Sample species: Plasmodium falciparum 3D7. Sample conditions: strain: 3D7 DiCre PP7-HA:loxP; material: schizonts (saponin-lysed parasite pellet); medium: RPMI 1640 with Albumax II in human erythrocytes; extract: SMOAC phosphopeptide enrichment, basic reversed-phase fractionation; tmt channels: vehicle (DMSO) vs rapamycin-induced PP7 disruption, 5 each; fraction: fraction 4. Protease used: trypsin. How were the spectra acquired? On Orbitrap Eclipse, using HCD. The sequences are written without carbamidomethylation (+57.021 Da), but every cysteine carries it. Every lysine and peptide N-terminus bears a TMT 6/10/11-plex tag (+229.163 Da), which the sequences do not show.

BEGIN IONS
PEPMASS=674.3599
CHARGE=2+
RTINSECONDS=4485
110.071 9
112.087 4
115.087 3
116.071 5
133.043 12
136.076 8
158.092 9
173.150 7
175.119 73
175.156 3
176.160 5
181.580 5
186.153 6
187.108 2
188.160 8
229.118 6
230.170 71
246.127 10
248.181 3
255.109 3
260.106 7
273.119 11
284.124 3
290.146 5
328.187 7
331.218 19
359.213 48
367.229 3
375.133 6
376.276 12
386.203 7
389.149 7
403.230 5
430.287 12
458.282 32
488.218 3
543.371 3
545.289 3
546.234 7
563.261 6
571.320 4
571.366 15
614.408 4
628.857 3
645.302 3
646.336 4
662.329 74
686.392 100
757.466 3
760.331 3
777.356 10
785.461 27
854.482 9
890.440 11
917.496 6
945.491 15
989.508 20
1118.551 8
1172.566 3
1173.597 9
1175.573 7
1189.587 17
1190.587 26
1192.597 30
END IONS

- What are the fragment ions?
  175.119 is y1 +R, 290.146 is y2 +D, 403.230 is y3 +L, 563.261 is y4 +C, 662.329 is y5 +V, 777.356 is y6 +D, 890.440 is y7 +I, 989.508 is y8 +V, 359.213 is b1 +E, 458.282 is b2 +V, 571.366 is b3 +I, 686.392 is b4 +D, 785.461 is b5 +V, 945.491 is b6 +C, 1173.597 is b8 +LD, 158.092 is y1-NH3, 273.119 is y2-NH3, 386.203 is y3-NH3, 546.234 is y4-NH3, 645.302 is y5-NH3, 760.331 is y6-NH3, 331.218 is a1, 430.287 is a2, 543.371 is a3, 757.466 is a5, 917.496 is a6, 229.118 is int. ID, 260.106 is int. VC, 328.187 is int. VID, 375.133 is int. DVC, 389.149 is int. CLD, 488.218 is int. IDVC, 112.087 is immonium R-NH3, 133.043 is immonium C(cam), 230.170 is tag ion

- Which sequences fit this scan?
  EVIDVCLDR [firm, 99%]

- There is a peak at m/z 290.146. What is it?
  Assignment for m/z 290.146: y2, i.e. the last 2 residues (DR), charge 1+.

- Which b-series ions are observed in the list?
  b1, b2, b3, b4, b5, b6 and b8.

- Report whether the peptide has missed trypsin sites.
  Count: 0.

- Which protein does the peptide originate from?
  Tubulin alpha chain (PF3D7_0903700, Q6ZLZ9), residues 113 to 121.